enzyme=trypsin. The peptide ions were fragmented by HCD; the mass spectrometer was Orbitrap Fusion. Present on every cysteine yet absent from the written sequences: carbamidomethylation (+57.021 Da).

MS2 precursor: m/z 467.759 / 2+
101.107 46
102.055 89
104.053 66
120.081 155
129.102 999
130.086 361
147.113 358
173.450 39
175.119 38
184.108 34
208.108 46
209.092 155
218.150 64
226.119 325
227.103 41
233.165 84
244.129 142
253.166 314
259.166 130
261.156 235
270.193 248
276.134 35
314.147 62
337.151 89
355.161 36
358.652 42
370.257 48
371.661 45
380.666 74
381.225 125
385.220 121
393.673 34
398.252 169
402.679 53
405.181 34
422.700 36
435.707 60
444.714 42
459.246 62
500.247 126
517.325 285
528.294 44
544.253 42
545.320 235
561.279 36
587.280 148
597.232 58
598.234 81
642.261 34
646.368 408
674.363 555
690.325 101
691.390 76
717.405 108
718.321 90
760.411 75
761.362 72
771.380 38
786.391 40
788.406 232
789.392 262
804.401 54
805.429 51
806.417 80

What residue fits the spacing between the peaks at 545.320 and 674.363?
The match is glutamate (E): gap 129.043, residue mass 129.043.

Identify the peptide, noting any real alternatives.
IRQFENK
Estimated probability: 98%

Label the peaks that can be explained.
147.113 (y1+), 261.156 (y2+), 270.193 (b2+), 398.252 (b3+), 545.320 (b4+), 674.363 (b5+), 788.406 (b6+), 129.102 (y1-H2O+), 130.086 (y1-NH3+), 244.129 (y2-NH3+), 804.401 (y6-NH3+), 253.166 (b2-NH3+), 381.225 (b3-NH3+), 528.294 (b4-NH3+), 771.380 (b6-NH3+), 370.257 (a3+), 517.325 (a4+), 646.368 (a5+), 760.411 (a6+), 459.246 (prec-NH3++), 405.181 (internal QFE), 561.279 (internal RQFE), 101.107 (Imm-K), 102.055 (Imm-E), 120.081 (Imm-F)